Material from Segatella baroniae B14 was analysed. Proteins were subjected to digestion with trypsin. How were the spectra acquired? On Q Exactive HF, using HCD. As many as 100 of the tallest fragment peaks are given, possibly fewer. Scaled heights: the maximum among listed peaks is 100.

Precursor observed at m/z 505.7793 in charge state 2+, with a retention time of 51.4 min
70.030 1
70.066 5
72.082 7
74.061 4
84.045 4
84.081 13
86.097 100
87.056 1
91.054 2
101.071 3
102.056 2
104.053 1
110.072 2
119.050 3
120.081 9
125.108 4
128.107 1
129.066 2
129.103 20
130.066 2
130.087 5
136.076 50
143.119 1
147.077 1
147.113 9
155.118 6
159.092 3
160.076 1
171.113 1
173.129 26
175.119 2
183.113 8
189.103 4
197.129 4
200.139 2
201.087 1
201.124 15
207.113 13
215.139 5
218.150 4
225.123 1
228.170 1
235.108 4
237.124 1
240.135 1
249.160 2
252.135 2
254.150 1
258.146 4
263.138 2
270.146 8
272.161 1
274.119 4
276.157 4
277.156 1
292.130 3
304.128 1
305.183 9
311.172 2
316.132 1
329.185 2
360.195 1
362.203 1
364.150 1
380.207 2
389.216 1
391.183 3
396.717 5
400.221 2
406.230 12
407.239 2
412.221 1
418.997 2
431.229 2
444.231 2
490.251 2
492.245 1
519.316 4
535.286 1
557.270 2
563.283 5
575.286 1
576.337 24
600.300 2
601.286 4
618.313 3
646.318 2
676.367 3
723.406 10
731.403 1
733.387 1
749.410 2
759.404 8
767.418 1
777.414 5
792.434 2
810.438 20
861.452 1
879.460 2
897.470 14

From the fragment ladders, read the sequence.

The precursor has m/z 505.7793 and charge 2+, which gives a neutral mass of 1009.544 Da.

y series, C-terminal residue first, counted from water plus a proton (19.018):
y1 147.113: +128.095 = K
y2 218.150: +71.037 = A
y3 305.183: +87.033 = S
y4 406.230: +101.047 = T
y5 519.316: +113.086 = L/I
y6 576.337: +57.021 = G
y7 723.406: +147.069 = F
y8 810.438: +87.032 = S
y9 897.470: +87.032 = S
What remains between the final y ion and the whole peptide (MH+)? 113.08 = L/I

From a start of one proton (1.007), the b ions read from the N-terminal end:
b2 201.124: +200.117 = a gap that fits L/I + S, or T + V (order open)
b? 492.245: +291.121 = a gap that fits Q + Y (order open)

The assignment is LSSFGLTSAK, and calculation gives its mass as 1009.544 Da. The ladders do not distinguish L from I.

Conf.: 99%
Assigned peaks: imm L/I = 86.097, a2 = 173.129, y6 = 576.337, y1-H2O = 129.103, y8 = 810.438, b2 = 201.124, y9 = 897.470, imm K-NH3 = 84.081, int. SF-CO = 207.113, y4 = 406.230, y7 = 723.406, imm F = 120.081, y1 = 147.113, y3 = 305.183, b2-H2O = 183.113, b3-H2O = 270.146, int. LT = 215.139, y8-H2O^2+ = 396.717, y1-NH3 = 130.087, y5 = 519.316, int. LT-H2O = 197.129, y2 = 218.150, int. SFG-H2O = 274.119, imm T = 74.061, int. SF = 235.108, int. SFG = 292.130, y2-H2O = 200.139, y9-H2O = 879.460, y7^2+ = 362.203, int. GL = 171.113, int. GLT = 272.161, int. GL-CO = 143.119, b5 = 492.245, int. GLT-H2O = 254.150